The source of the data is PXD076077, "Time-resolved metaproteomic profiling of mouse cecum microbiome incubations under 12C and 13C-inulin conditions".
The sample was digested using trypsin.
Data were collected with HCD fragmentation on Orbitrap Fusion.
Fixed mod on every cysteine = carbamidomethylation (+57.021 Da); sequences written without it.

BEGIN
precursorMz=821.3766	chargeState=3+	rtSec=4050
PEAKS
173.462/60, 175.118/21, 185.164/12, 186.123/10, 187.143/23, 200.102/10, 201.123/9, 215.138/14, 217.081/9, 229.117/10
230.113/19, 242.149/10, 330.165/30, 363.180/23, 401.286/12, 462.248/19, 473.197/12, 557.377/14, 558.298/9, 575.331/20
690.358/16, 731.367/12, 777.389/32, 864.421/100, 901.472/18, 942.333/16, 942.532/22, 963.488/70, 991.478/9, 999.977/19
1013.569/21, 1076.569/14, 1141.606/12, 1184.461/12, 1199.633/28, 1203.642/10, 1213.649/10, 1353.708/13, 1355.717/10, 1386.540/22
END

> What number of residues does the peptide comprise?
23 amino acid residues.

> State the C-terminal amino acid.
R (arginine).

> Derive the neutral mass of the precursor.
2461.108 Da. Working: subtract the proton mass 1.00728 from the m/z, then multiply by 3.

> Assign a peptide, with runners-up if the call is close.
AASNESFGYNTDEIVSSDIVGMR (confidence 99%)

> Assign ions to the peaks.
y8 = 864.421; y9 = 963.488; y7 = 777.389; y3 = 363.180; b13 = 1386.540; y1 = 175.118; y5 = 575.331; y4 = 462.248; b3 = 230.113; y6 = 690.358; y10 = 1076.569; b5 = 473.197; int DI = 229.117; int DI-CO = 201.123; int ES = 217.081

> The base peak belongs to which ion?
m/z 864.421 is y8: the last 8 residues (SSDIVGMR), charge 1+.

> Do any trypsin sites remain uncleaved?
None present.

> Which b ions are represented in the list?
b3, b5 and b13.